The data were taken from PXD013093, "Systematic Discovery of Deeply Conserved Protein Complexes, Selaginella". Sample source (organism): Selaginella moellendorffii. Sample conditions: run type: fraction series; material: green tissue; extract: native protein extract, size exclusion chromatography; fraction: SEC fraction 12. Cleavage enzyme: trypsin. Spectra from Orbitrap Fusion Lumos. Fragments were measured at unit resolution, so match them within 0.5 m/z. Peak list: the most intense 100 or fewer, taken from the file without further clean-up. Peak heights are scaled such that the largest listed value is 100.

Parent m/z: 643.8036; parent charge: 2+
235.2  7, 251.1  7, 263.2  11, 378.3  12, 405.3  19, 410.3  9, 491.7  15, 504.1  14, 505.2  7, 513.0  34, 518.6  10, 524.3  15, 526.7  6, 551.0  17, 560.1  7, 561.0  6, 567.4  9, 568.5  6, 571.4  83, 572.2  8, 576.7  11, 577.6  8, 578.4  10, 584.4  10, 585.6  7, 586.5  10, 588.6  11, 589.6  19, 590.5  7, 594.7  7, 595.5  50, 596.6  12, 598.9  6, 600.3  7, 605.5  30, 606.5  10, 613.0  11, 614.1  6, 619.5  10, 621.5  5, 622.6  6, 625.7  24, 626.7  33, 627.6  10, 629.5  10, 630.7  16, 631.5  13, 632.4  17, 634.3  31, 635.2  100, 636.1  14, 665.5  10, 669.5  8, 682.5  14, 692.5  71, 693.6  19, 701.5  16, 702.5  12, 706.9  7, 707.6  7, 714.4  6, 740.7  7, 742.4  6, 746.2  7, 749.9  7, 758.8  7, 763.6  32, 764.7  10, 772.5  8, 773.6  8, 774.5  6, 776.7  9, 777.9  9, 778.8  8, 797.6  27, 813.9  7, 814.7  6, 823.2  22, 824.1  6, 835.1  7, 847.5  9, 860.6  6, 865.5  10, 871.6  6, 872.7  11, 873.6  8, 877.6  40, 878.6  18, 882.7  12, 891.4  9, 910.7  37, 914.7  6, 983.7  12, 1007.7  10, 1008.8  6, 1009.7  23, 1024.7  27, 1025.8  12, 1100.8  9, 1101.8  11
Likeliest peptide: DFFNASSLTER
Estimated probability: 99%
Modifications: none
Calculated mass: 1285.5939 Da
Mass error: -1.0 ppm
Explained intensity: 43%
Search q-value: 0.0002
Measured neutral mass: 1285.593 Da
Order not fixed by the main ion series: E10-R11
Peak assignments:
b2: 263.2
y3: 405.3
b3: 410.3
y9(2+): 513.0
y4: 518.6
b4: 524.3
a5: 567.4
b5-NH3: 578.4
y10(2+): 586.5
b5: 595.5
b5 iso1: 596.6
y5: 605.5
y5 iso1: 606.5
p-H2O(2+): 635.2
b6: 682.5
y6: 692.5
y6 iso1: 693.6
y7: 763.6
y7 iso1: 764.7
y8-NH3: 860.6
b8-NH3: 865.5
y8: 877.6
y8 iso1: 878.6
b8: 882.7
b9: 983.7
y9-NH3: 1007.7
y9-NH3 iso1: 1008.8
y9: 1024.7
y9 iso1: 1025.8